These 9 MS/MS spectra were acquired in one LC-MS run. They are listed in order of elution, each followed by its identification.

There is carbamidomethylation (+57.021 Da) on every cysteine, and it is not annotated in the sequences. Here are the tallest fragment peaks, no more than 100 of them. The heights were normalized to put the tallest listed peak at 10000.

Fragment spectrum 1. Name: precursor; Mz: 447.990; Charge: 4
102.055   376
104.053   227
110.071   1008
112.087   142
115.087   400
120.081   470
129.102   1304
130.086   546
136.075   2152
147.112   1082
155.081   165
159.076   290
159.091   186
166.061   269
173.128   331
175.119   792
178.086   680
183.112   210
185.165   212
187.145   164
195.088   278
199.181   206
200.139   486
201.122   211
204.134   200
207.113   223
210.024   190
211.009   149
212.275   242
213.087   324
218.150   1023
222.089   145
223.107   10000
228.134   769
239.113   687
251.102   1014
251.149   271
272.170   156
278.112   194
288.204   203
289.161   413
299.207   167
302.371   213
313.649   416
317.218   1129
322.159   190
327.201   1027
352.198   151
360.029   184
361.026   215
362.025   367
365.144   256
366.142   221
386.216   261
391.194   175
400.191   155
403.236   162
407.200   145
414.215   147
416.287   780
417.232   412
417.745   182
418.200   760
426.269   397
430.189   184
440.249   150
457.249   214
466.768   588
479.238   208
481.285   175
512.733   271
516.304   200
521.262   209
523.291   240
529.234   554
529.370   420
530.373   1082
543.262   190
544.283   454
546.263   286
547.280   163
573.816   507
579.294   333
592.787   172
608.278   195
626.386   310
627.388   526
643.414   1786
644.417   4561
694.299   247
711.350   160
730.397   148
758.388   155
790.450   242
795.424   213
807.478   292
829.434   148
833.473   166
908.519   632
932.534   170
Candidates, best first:
* THLDRPLVVDPQENR - good
Calculated monoisotopic mass: 1787.9278 Da; Cleavages seen: 10 of 14; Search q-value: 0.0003; Observed mass: 1787.931 Da; Residues the ladder does not order: T1-H2, D4-L7
Labelled peaks: 102.06 Imm-E, 110.07 Imm-H, 112.09 Imm-R-NH3, 175.12 y1, 239.11 b2, 289.16 y2, 313.65 y5-NH3(2+), 322.16 y5(2+), 352.20 b3, 400.19 y3-H2O, 417.23 b7(2+), 418.20 y3, 466.77 b8(2+), 516.30 b9(2+), 529.23 y4-NH3, 546.26 y4, 573.82 b10(2+), 833.47 b7, 932.53 b8

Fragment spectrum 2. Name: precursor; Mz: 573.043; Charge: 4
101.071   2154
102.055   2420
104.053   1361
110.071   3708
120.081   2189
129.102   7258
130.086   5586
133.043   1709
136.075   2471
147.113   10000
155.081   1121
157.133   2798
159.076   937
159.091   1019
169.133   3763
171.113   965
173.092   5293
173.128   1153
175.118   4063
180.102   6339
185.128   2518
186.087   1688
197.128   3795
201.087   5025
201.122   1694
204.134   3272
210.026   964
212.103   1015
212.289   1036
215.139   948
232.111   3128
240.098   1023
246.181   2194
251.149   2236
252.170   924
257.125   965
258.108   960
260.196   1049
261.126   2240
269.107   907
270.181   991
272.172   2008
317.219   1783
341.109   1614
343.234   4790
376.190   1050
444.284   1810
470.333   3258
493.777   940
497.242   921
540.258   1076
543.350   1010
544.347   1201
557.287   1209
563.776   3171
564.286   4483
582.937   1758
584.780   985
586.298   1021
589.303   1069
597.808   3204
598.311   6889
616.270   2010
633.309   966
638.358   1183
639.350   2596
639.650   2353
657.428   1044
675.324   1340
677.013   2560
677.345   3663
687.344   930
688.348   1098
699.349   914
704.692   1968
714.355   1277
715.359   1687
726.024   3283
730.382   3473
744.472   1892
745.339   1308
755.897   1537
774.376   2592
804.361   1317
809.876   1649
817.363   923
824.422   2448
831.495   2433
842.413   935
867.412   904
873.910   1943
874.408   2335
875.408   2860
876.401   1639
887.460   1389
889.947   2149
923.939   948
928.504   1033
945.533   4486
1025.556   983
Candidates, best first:
* LM(ox)LHMHVDRDPQEQVTPVK - good
Calculated monoisotopic mass: 2288.1406 Da; Cleavages seen: 14 of 18; Observed mass: 2288.143 Da; Residues the ladder does not order: L3-H4, V7-D8, R9-D10, Q12-E13
Labelled peaks: 101.07 Imm-Q, 102.06 Imm-E, 104.05 Imm-M, 110.07 Imm-H, 129.10 y1-H2O, 130.09 y1-NH3, 147.11 y1, 197.13 b2-CH4SO, 246.18 y2, 261.13 b2, 343.23 y3, 444.28 y4, 497.24 b8(2+), 540.26 b13(3+), 543.35 y5, 582.94 b14(3+), 677.01 y17(3+), 677.35 y17(3+) M+1, 726.02 y18(3+), 755.90 y13(2+), 809.88 b13(2+), 824.42 y14(2+), 873.91 b14(2+), 874.41 b14(2+) M+1, 889.95 y15(2+), 928.50 y8, 1025.56 y9

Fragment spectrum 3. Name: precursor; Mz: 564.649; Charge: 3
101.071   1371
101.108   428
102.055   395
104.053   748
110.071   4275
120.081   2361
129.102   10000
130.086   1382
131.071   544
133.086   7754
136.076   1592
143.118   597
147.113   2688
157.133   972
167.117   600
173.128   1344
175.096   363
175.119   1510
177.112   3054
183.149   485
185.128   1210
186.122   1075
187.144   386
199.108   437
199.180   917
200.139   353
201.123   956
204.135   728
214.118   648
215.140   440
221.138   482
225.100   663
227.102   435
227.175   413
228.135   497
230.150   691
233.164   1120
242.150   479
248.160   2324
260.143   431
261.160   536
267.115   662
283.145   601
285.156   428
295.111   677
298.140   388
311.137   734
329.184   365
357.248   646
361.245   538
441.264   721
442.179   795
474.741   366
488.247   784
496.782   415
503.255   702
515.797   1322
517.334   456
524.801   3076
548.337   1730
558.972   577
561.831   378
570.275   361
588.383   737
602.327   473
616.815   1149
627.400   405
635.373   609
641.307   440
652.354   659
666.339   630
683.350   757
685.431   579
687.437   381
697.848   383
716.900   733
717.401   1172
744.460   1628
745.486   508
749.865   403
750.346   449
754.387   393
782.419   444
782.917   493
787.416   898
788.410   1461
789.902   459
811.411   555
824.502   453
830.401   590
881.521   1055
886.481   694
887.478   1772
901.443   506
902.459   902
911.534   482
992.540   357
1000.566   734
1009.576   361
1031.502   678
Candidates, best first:
* KMYFIQHGVAGVITK - firm
Calculated monoisotopic mass: 1690.9229 Da; Cleavages seen: 13 of 14; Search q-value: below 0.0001; Observed mass: 1690.925 Da; Residues the ladder does not order: V9-A10
Labelled peaks: 101.07 Imm-Q, 101.11 a1, 104.05 Imm-M, 110.07 Imm-H, 120.08 Imm-F, 129.10 y1-H2O, 130.09 y1-NH3, 136.08 Imm-Y, 147.11 y1, 228.14 internal GVA, 230.15 y2-H2O, 248.16 y2, 260.14 b2, 285.16 internal GVAG, 361.25 y3, 441.26 y9(2+), 442.18 internal MYF, 474.74 b7(2+), 496.78 y10-NH3(2+), 503.26 b8(2+), 517.33 y5, 558.97 p-NH3(3+), 561.83 y11(2+), 570.28 b4, 616.82 b11(2+), 635.37 y12(2+), 683.35 b5, 687.44 y7, 716.90 y13(2+), 717.40 y13(2+) M+1, 744.46 y8, 782.42 y14(2+), 782.92 y14(2+) M+1, 811.41 b6, 881.52 y9, 992.54 y10-NH3, 1009.58 y10
Probably co-isolated: KLVWIPSER (2+, m/z 564.33): 175.12 y1, 488.25 y4, 787.42 y6, 824.50 b7, 886.48 y7

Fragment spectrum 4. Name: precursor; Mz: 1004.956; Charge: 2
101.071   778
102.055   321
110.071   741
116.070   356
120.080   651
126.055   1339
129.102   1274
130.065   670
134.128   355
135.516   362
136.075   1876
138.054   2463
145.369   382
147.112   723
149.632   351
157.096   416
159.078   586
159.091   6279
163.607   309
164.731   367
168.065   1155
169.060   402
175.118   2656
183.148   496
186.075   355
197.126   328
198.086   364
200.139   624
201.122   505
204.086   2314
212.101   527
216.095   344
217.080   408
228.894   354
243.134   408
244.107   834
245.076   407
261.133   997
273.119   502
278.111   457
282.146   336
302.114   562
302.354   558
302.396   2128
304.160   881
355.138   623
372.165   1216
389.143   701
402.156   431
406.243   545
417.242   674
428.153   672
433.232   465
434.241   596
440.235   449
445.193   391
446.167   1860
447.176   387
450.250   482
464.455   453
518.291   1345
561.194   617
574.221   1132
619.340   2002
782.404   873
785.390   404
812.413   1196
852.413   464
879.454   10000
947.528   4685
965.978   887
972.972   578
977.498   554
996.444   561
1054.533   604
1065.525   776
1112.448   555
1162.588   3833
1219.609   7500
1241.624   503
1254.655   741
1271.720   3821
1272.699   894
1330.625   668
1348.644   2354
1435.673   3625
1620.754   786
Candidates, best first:
* SDWGQSEGPWPYTTLER - firm
Calculated monoisotopic mass: 2007.8963 Da; Cleavages seen: 14 of 16; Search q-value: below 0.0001; Observed mass: 2007.897 Da; Residues the ladder does not order: S1-W3
Labelled peaks: 101.07 Imm-Q, 102.06 Imm-E, 136.08 Imm-Y, 159.09 Imm-W, 175.12 y1, 198.09 internal QS-H2O, 216.10 internal QS, 217.08 internal SE, 243.13 internal LE, 244.11 internal WG, 273.12 internal GQS, 302.11 internal DW, 304.16 y2, 372.17 internal WGQ, 389.14 b3, 402.16 internal GQSE, 417.24 y3, 428.15 b4-H2O, 446.17 b4, 447.18 b4 M+1, 518.29 y4, 574.22 b5, 619.34 y5, 782.40 y6, 879.45 y7, 996.44 p-NH3(2+), 1065.53 y8, 1112.45 b10-H2O, 1162.59 y9, 1219.61 y10, 1330.63 y11-H2O, 1348.64 y11, 1435.67 y12, 1620.75 y14

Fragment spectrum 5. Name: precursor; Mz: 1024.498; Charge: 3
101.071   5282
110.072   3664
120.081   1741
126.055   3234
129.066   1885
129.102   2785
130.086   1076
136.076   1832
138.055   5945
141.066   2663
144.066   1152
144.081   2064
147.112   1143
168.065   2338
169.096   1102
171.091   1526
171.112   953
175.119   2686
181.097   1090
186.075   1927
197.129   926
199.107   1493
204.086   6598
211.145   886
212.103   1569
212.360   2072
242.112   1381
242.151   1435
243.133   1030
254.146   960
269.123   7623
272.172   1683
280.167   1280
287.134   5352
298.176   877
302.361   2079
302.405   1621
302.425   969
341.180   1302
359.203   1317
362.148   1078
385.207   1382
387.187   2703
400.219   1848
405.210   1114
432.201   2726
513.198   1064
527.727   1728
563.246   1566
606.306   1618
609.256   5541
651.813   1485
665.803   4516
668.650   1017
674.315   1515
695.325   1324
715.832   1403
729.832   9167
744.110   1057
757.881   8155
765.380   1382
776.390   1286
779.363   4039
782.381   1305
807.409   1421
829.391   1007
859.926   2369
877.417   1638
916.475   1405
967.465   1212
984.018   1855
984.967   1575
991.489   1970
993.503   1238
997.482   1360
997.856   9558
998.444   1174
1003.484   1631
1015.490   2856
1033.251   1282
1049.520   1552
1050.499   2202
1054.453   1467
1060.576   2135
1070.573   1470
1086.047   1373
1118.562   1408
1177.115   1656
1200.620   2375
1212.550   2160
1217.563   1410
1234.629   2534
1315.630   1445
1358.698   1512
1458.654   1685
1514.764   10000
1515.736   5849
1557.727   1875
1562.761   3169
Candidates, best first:
* SCHQGLAYHYLQVPGGGGEWSTTLLSPR - good
Calculated monoisotopic mass: 3070.4719 Da; Cleavages seen: 9 of 27; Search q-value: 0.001; Observed mass: 3070.472 Da; Residues the ladder does not order: S1-H9, P14-E19, W20-L25
Labelled peaks: 101.07 Imm-Q, 110.07 Imm-H, 136.08 Imm-Y, 175.12 y1, 212.10 internal PGG, 242.15 internal GLA, 254.15 internal VPG, 269.12 internal PGGG, 272.17 y2, 280.17 internal LSP-H2O, 298.18 internal LSP, 359.20 y3, 405.21 internal YLQ, 527.73 b9(2+), 609.26 b10(2+), 665.80 b11(2+), 729.83 b12(2+), 757.88 y15(2+), 779.36 b13(2+), 807.41 y16(2+), 1054.45 b9, 1060.58 y9, 1458.65 b12, 1514.76 y15, 1557.73 b13

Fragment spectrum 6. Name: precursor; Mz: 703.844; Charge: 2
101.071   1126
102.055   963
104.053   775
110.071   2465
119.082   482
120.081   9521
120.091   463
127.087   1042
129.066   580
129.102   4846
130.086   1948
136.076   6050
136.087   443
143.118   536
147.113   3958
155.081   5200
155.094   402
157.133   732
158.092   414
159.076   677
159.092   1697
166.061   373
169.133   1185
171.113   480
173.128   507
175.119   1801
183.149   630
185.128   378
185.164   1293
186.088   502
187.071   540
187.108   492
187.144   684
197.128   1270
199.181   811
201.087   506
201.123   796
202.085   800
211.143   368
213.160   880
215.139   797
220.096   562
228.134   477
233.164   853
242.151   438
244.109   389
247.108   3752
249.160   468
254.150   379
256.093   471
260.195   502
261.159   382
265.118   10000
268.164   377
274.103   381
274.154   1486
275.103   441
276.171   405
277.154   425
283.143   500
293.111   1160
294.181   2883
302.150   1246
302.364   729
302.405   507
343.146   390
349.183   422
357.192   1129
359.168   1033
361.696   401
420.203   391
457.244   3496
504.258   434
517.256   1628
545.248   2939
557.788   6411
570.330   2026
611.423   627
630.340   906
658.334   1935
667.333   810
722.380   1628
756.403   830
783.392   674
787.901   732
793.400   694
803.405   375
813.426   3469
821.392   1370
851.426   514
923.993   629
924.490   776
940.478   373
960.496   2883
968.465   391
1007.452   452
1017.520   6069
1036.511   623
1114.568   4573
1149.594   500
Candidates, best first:
* EYPGFGWIYFK - firm
Calculated monoisotopic mass: 1405.6707 Da; Cleavages seen: 9 of 10; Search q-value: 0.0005; Observed mass: 1405.673 Da; Residues the ladder does not order: E1-Y2
Labelled peaks: 102.06 a1, 120.08 Imm-F, 127.09 internal PG-CO, 129.10 y1-H2O, 130.09 y1-NH3, 136.08 Imm-Y, 147.11 y1, 155.08 internal PG, 159.09 Imm-W, 244.11 internal GW, 265.12 a2, 275.10 b2-H2O, 276.17 y2-H2O, 277.15 y2-NH3, 293.11 b2, 294.18 y2, 302.15 internal PGF, 357.19 internal GWI, 359.17 internal PGFG, 457.24 y3, 504.26 internal FGWI, 545.25 internal PGFGW, 557.79 y9(2+), 570.33 y4, 658.33 internal PGFGWI, 756.40 y5, 813.43 y6, 960.50 y7, 1017.52 y8, 1114.57 y9

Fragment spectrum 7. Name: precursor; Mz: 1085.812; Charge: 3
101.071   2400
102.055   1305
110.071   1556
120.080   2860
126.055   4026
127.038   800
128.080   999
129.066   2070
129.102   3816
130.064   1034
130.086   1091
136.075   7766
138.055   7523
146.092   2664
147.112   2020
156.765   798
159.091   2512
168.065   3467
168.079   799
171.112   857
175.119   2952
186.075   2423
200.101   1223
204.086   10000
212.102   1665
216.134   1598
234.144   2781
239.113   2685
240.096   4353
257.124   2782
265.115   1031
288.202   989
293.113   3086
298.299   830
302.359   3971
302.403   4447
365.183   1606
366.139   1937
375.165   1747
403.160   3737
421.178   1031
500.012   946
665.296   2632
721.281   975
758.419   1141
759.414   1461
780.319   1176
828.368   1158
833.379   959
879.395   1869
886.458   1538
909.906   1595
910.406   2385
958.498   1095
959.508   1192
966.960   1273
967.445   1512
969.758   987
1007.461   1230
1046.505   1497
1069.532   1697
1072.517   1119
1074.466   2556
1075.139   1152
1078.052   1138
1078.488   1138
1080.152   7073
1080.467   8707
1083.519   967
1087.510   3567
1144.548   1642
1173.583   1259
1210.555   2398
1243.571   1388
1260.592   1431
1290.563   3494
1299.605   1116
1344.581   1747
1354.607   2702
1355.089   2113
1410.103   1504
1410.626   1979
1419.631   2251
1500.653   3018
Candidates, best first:
* QQYEQCMDLQLFYRDTEQVDNWMSK - good
Calculated monoisotopic mass: 3254.4107 Da; Cleavages seen: 9 of 24; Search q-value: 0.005; Observed mass: 3254.414 Da; Residues the ladder does not order: Y3-M7, D8-L11, F12-E17, V19-D20, N21-W22
Labelled peaks: 101.07 a1, 102.06 Imm-E, 120.08 Imm-F, 129.10 y1-H2O, 130.09 y1-NH3, 136.08 Imm-Y, 147.11 y1, 159.09 Imm-W, 216.13 y2-H2O, 234.14 y2, 239.11 b2-H2O, 240.10 b2-NH3, 257.12 b2, 365.18 y3, 403.16 b3-NH3, 665.30 y5, 879.40 y7, 909.91 y14(2+), 910.41 y14(2+) M+1, 1007.46 y8, 1144.55 y18(2+), 1344.58 b21-NH3(2+), 1410.10 y22-NH3(2+), 1410.63 y22-NH3(2+) M+1

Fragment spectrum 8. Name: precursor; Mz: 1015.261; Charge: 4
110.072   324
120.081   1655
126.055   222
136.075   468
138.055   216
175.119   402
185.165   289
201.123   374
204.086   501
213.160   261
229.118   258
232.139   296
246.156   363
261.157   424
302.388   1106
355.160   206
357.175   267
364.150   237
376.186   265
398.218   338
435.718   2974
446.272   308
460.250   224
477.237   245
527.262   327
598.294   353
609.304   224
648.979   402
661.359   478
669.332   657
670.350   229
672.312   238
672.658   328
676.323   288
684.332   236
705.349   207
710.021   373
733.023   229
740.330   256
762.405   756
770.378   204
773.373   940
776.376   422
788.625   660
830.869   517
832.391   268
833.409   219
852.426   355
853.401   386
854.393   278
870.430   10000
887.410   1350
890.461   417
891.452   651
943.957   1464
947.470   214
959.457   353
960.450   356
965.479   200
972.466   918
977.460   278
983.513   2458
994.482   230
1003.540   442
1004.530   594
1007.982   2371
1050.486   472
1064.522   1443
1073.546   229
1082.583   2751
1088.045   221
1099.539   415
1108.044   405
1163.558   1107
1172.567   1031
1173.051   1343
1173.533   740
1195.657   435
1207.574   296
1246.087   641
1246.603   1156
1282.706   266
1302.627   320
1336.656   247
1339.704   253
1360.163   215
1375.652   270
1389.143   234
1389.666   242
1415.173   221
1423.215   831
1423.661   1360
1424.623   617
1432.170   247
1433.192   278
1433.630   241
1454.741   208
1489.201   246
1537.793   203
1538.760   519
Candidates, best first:
* LFHEAAYQADDRQDLLGAISEFLDGSIVIPPSEVEGR - firm
Calculated monoisotopic mass: 4057.0069 Da; Cleavages seen: 28 of 36; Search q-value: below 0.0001; Observed mass: 4057.015 Da; Residues the ladder does not order: L1-F2, A9-D14, S32-E33, V34-E35
Labelled peaks: 110.07 Imm-H, 120.08 Imm-F, 136.08 Imm-Y, 175.12 y1, 185.17 internal IV-CO, 201.12 internal IS, 213.16 internal IV, 229.12 internal DL, 232.14 y2, 261.16 b2, 357.18 internal QDL, 364.15 internal SEF, 376.19 internal FLD, 398.22 b3, 435.72 y8(2+), 460.25 y4, 477.24 internal ISEF, 527.26 b4, 598.29 b5, 661.36 y13-H2O(2+), 669.33 b6, 670.35 y13(2+), 672.31 b18(3+), 672.66 b18(3+) M+1, 676.32 y6, 710.02 b19(3+), 773.37 y7, 830.87 b14(2+), 832.39 b7, 852.43 y8-H2O, 853.40 y8-NH3, 854.39 y8-NH3 M+1, 870.43 y8, 887.41 b15(2+), 943.96 b16(2+), 960.45 b8, 965.48 y9-H2O, 972.47 b17(2+), 983.51 y9, 1007.98 b18(2+), 1064.52 b19(2+), 1082.58 y10, 1099.54 b20-NH3(2+), 1108.04 b20(2+), 1163.56 b21-H2O(2+), 1172.57 b21(2+), 1173.05 b21(2+) M+1, 1173.53 b21(2+) M+2, 1195.66 y11, 1246.09 b22(2+), 1246.60 b22(2+) M+1, 1282.71 y12, 1302.63 b23(2+), 1339.70 y13, 1360.16 b24(2+), 1423.66 b26-NH3(2+), 1432.17 b26(2+), 1454.74 y14

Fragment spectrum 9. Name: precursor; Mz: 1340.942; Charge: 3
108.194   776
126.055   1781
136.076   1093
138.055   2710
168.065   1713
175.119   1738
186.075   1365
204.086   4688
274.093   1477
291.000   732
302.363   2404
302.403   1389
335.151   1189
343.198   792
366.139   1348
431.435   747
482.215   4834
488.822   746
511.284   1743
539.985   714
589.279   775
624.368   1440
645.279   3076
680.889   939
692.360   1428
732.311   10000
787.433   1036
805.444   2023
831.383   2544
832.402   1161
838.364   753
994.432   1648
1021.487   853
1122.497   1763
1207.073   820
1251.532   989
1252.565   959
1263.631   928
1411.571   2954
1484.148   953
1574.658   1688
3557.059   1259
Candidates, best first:
* YSVTQLIYSASMDQISAITSSAEYCEQYVSYFCR - good
Calculated monoisotopic mass: 4019.7904 Da; Cleavages seen: 13 of 33; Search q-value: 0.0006; Observed mass: 4019.804 Da; Residues the ladder does not order: Y1-L6, Y8-E23
Labelled peaks: 136.08 Imm-Y, 175.12 y1, 335.15 y2, 343.20 internal TQL, 482.22 y3, 645.28 y4, 692.36 b6, 732.31 y5, 787.43 b7-H2O, 805.44 b7, 831.38 y6, 994.43 y7, 1122.50 y8, 1251.53 y9, 1411.57 y10, 1574.66 y11

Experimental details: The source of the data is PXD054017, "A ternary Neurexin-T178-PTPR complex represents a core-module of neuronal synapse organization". Species in the dataset: Mus musculus and Rattus norvegicus. Sample details: material: brain membrane fraction; treatment: none (input membranes); method: Q Exactive HF-X, HCD top25. The peptides result from digestion with trypsin. Fragmentation mode: HCD.